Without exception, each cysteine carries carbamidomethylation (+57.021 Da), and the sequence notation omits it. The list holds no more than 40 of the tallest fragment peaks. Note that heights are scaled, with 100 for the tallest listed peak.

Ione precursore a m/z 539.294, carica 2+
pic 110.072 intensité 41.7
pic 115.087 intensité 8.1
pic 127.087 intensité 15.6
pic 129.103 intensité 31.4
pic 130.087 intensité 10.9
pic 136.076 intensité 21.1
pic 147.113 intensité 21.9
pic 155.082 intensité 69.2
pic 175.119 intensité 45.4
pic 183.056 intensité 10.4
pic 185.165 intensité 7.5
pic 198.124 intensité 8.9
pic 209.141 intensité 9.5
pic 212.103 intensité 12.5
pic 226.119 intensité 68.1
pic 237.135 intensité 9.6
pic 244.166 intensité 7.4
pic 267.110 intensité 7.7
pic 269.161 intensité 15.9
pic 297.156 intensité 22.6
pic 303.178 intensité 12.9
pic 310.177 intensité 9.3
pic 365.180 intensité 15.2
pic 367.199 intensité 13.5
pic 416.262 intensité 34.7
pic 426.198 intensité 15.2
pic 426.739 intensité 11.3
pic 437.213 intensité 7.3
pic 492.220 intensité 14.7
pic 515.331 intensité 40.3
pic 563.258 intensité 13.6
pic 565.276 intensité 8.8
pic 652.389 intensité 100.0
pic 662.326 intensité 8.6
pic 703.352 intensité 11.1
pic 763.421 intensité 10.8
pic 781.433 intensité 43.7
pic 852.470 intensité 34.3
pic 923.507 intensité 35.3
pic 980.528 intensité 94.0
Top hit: GPAVHEALQR
ID confidence: very high
Modifications: none
Chemical formula: C46H76N16O14
Share of listed intensity explained: 40%
Cleavages seen: 5 of 9
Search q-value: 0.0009
Order not fixed by the main ion series: G1-P2, V4-A7
Peak annotations: y1 = 175.119, y2 = 303.178, y3 = 416.262, y7 = 852.470, y7 2+ = 426.739, y8 = 923.507, b2 = 155.082, b3 = 226.119, b7 = 662.326, a2 = 127.087, a3 = 198.124, AVHE internal = 437.213, imm H = 110.072

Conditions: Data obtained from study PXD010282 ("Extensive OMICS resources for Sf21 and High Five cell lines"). Organisms in this study: Spodoptera frugiperda and Trichoplusia ni. Sample conditions: strain: Sf21; material: cells; extract: tryptic peptides, high pH reversed-phase prefractionated; method: MaxQuant Andromeda peak list, HCD FTMS. The protein sample was treated with trypsin for digestion. Fragment m/z values are singly charged equivalents where a charge could be assigned, and as recorded otherwise.